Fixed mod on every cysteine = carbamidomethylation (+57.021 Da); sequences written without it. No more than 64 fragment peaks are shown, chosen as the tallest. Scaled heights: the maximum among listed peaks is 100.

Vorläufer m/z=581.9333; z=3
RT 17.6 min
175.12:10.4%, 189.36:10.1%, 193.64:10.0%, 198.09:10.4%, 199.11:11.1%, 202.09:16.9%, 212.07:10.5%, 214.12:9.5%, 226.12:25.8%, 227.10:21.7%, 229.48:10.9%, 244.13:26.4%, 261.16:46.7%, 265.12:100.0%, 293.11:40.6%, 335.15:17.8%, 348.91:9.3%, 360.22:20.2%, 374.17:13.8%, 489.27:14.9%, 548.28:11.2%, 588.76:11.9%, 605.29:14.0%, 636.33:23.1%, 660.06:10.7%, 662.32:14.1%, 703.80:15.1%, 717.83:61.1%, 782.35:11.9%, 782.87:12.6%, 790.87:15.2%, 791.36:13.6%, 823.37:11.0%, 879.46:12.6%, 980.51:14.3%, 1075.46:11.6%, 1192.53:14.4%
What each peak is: 214.12 (int VN), 244.13 (y_2-17), 261.16 (y_2), 265.12 (a_2), 293.11 (b_2), 360.22 (y_3), 489.27 (y_4), 548.28 (y_9^2), 605.29 (y_10^2), 636.33 (y_5), 662.32 (y_11^2), 717.83 (y_12-17^2), 782.35 (y_13-17^2), 790.87 (y_13^2), 879.46 (y_7), 980.51 (y_8)
Peptide call: YEQNNDTDKFEVNK
How sure: 0.99
Competing matches: none
Modifications: none
Theoretical neutral mass: 1742.7748 Da
Neutral mass: 1742.778 Da

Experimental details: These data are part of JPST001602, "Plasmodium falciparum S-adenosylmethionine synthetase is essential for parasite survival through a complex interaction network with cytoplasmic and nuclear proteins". Sample details: organism: Plasmodium falciparum; strain: NF54; extract: streptavidin pull-down of biotinylated proteins; method: nanoLC-MS/MS Orbitrap Exploris 480 DDA positive mode. The sample was digested using trypsin. The technique used to fragment the peptides was HCD.